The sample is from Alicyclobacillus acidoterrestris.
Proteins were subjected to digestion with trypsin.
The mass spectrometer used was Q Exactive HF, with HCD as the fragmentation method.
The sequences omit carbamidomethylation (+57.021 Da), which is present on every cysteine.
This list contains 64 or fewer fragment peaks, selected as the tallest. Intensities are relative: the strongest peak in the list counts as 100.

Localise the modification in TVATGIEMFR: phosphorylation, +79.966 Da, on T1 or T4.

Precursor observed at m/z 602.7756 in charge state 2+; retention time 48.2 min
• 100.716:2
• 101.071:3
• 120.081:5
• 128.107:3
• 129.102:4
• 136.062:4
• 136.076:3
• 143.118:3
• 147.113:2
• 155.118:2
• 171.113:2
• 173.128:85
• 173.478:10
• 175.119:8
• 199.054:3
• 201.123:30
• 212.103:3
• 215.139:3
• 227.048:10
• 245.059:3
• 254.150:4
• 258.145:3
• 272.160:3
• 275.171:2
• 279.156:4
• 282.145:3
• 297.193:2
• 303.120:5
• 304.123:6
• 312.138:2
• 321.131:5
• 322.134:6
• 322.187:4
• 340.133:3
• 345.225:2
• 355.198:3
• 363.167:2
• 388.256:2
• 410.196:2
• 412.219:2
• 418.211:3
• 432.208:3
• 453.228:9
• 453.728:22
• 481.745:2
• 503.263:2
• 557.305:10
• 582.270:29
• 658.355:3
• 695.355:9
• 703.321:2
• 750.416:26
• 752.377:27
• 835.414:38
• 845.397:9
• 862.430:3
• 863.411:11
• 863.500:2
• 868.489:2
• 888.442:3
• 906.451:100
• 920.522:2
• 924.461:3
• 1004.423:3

Supporting ion data: b2 at 201.123, b3 at 272.160 and y8 at 1004.423. Fit: T4, not T1. The peptide is TVAT[+79.9663]GIEMFR; the site is T4.

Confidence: near certain, 99%
Annotated peaks: immonium F (120.081), internal-VA-CO (143.118), internal-VA (171.113), a2 (173.128), y1 (175.119), b2 (201.123), b3-H2O (254.150), b3 (272.160), y2 (322.187), b4-H3PO4 (355.198), b5-H3PO4 (412.219), y7-H3PO4^2 (418.211), y3 (453.228), y8-H3PO4^2 (453.728), y9-H3PO4^2 (503.263), y4 (582.270), y5 (695.355), y6 (752.377), y7-H3PO4 (835.414), y8-H3PO4 (906.451), y8 (1004.423)